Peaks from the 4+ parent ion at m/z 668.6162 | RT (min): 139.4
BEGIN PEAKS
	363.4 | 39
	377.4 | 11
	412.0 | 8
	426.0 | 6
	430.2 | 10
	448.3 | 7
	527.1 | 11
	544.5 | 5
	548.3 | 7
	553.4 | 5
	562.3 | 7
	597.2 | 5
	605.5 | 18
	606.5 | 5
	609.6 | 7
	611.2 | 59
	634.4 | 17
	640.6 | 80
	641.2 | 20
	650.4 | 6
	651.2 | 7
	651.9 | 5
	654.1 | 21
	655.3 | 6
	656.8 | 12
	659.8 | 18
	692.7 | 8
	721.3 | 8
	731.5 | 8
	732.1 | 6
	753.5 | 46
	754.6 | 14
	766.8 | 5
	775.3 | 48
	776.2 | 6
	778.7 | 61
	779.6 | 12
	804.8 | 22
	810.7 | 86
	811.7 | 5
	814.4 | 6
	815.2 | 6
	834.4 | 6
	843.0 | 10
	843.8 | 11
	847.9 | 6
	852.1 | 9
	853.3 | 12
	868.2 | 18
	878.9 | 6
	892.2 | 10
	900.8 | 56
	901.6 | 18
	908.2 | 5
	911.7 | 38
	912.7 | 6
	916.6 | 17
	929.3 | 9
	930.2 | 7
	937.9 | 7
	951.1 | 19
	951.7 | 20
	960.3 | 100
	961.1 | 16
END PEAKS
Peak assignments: 843.8 = y7, 731.5 = y12(2+), 775.3 = y13(2+), 868.2 = y15(2+), 911.7 = y16(2+), 960.3 = y17(2+), 753.5 = b6, 377.4 = b6(2+), 640.6 = y17(3+) or b5, 810.7 = y14(2+) or y21(3+), 754.6 = b6 isotope
Assignment: LELRQLPSDASEDFVQILRNVTK (very high, 99%)
Elemental formula: C117H195N33O38
Calculated monoisotopic mass: 2670.4341 Da
From protein: PTS system fructose-specific EIIB component (levE, P26380)
Position in protein: 141-163
Species: Bacillus subtilis
Measured neutral mass: 2670.436 Da
Stretches of unproven order: L1-L6, D9-A10, E12-Q16, I17-K23

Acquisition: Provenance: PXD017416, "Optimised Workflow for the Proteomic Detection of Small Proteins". Sample organism: Bacillus subtilis subsp. subtilis str. 168. Cells sonicated; optional small-protein enrichment on 8.5 nm pore styrene-divinylbenzene resin; TCEP/iodoacetamide; digestion with trypsin, Lys-C or Arg-C (RapiGest in main experiment); C18 tips; nanoLC C18 20 cm; top20 CID on Orbitrap Elite or top10 HCD on Q Exactive. Recorded for this sample: strain: 168 trp+; material: cells; extract: Lys-C digest; method: LTQ Orbitrap Elite, CID. Enzyme used for proteolysis: trypsin. The method of fragmentation was CID. Fragment m/z values are accurate only to about 0.5.